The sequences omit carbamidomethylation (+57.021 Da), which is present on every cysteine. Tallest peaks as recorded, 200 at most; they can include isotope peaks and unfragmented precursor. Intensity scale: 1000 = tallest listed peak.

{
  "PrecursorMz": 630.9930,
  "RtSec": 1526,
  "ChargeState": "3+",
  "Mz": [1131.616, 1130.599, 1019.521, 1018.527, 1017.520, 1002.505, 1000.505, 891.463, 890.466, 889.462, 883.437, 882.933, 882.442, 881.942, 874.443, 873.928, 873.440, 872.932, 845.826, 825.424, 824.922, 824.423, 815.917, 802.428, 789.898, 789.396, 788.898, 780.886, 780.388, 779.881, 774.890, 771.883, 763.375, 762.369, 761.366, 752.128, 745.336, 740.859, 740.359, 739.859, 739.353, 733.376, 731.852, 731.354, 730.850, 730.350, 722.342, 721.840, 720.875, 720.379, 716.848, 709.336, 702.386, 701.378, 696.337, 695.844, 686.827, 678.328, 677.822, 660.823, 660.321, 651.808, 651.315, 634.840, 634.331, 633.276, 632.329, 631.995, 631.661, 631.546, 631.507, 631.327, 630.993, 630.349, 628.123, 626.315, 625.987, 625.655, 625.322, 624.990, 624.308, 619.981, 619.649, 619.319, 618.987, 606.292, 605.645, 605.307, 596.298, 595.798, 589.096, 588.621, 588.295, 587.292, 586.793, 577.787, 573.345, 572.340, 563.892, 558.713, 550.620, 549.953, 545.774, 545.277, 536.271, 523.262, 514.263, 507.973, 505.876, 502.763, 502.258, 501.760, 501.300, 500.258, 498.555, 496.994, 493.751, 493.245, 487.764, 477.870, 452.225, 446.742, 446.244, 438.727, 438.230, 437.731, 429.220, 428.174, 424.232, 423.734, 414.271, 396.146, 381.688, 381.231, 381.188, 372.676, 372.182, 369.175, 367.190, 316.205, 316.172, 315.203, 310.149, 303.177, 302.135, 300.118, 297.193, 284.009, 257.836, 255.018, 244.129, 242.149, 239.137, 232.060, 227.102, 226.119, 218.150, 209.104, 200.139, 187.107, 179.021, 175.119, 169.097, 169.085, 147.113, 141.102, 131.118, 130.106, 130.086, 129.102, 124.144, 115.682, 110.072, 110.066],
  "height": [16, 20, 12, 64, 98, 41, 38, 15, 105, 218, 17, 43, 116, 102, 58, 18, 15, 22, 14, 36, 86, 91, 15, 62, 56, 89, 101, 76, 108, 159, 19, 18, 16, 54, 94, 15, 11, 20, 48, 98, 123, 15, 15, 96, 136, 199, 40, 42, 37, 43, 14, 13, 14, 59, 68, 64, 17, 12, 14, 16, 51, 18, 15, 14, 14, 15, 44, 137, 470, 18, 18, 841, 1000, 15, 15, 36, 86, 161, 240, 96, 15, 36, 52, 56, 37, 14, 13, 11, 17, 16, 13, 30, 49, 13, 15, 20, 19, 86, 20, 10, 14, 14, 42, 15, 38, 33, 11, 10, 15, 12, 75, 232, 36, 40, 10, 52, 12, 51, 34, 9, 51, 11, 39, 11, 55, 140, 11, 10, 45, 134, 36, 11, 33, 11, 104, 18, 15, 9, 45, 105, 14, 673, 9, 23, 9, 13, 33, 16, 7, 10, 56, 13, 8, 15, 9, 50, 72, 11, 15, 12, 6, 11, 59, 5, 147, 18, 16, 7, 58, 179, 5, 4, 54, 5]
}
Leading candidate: KDAHATHLQSTEASVPAK
Estimated probability: 0.99
Mods: none | Precursor mass error: -1.3 ppm | Measured neutral mass: 1889.957 Da | Order not fixed by the main ion series: A3-H4
Fragment ions: 110.072: H immonium, 129.102: y1-H2O, 130.086: y1-NH3, 130.106: y1-H2O 13C, 141.102: int. PA-CO, 147.113: y1, 169.097: int. PA, 187.107: int. SV, 200.139: y2-H2O, 209.104: int. AH, 218.150: y2, 226.119: b2-H2O, 227.102: b2-NH3, 242.149: y5-H2O++, 244.129: b2, 297.193: y3-H2O, 302.135: int. TEA, 310.149: int. HAT, 315.203: y3, 316.205: y3 13C, 372.182: b7-H2O++, 372.676: b7-NH3++, 381.188: b7++, 381.688: b7++ 13C, 414.271: y4, 424.232: a4, 429.220: b8-NH3++, 437.731: b8++, 438.230: b8++ 13C, 452.225: b4, 493.245: b9-NH3++, 493.751: b9-NH3++ 13C, 500.258: y10-H2O++, 501.300: y5, 501.760: b9++, 502.258: b9++ 13C, 502.763: b9++ 13C2, 523.262: b5, 536.271: b10-H2O++, 545.277: b10++, 549.953: y16+++, 572.340: y6, 573.345: y6 13C, 586.793: b11-H2O++, 587.292: b11-H2O++ 13C, 588.295: y17+++, 595.798: b11++, 596.298: b11++ 13C, 606.292: b6-H2O, 624.308: b6, 624.990: p-H2O+++, 625.322: p-NH3+++, 625.655: p-NH3+++ 13C, 625.987: p-NH3+++ 13C2, 630.993: p+++, 631.327: p+++ 13C, 631.661: p+++ 13C2, 631.995: p+++ 13C3, 634.331: y12++, 651.315: b12-H2O++, 651.808: b12-NH3++, 660.321: b12++, 660.823: b12++ 13C, 686.827: b13-H2O++, 695.844: b13++, 701.378: y7, 702.386: y7 13C, 720.379: y14++, 720.875: y14++ 13C, 730.350: b14-H2O++, 730.850: b14-H2O++ 13C, 731.354: b14-H2O++ 13C2, 731.852: b14-H2O++ 13C3, 733.376: a7, 739.353: b14++, 739.859: b14++ 13C, 740.359: b14++ 13C2, 740.859: b14++ 13C3, 761.366: b7, 762.369: b7 13C, 763.375: b7 13C2, 779.881: b15-H2O++, 780.388: b15-H2O++ 13C, 780.886: b15-H2O++ 13C2, 788.898: b15++, 789.396: b15++ 13C, 789.898: b15++ 13C2, 802.428: y8, 815.917: y16-NH3++, 824.423: y16++, 824.922: y16++ 13C, 825.424: y16++ 13C2, 872.932: b17++, 873.440: b17++ 13C, 874.443: b8, 881.942: y17++, 882.442: y17++ 13C, 889.462: y9, 890.466: y9 13C, 891.463: y9 13C2, 1000.505: y10-NH3, 1002.505: b9, 1017.520: y10, 1018.527: y10 13C, 1130.599: y11

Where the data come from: Sample source (organism): Homo sapiens. Fragmentation = HCD.